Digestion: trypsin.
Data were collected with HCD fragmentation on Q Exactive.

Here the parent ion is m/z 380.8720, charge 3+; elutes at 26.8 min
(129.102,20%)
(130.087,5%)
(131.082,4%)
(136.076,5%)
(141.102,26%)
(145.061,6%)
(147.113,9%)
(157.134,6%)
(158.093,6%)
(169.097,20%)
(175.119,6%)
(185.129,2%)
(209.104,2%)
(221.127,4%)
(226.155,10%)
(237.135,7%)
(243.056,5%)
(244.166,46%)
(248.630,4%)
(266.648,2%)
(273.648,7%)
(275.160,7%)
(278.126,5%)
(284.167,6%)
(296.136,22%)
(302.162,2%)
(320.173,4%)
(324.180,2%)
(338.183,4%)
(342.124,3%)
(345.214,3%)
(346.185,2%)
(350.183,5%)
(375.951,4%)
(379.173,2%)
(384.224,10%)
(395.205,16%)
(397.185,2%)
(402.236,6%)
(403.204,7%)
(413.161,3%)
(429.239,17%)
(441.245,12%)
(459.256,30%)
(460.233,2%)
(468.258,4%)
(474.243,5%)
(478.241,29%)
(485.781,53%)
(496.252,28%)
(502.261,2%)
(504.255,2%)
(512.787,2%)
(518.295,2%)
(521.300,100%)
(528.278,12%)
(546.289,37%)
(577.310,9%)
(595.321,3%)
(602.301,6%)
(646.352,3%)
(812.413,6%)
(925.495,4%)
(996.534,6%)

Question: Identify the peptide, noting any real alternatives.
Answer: SAHVTVSGGTPK (prob. 0.99)

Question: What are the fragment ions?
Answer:
y(1)-H2O	129.102
y(1)-NH3	130.087
a(2)	131.082
int. SG	145.061
y(1)	147.113
int. AH	209.104
y(5)-H2O++	221.127
y(2)-H2O	226.155
int. HV	237.135
y(2)	244.166
b(5)++	248.630
y(6)++	273.648
b(3)-H2O	278.126
b(3)	296.136
int. HVT-H2O	320.173
int. HVT	338.183
y(3)	345.214
y(4)-H2O	384.224
b(4)	395.205
y(4)	402.236
y(5)-H2O	441.245
y(5)	459.256
a(5)	468.258
b(5)-H2O	478.241
b(5)	496.252
y(6)-H2O	528.278
y(6)	546.289
b(6)-H2O	577.310
b(6)	595.321

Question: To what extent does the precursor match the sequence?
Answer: Using the theoretical m/z of 380.8718, one obtains an error of +0.6 ppm.

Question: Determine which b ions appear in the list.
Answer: b3, b4, b5 and b6.

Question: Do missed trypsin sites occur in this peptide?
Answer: Missed cleavages: none.

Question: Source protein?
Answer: Nucleolar and spindle-associated protein 1 (NUSAP1, Q9BXS6), residues 305 to 316.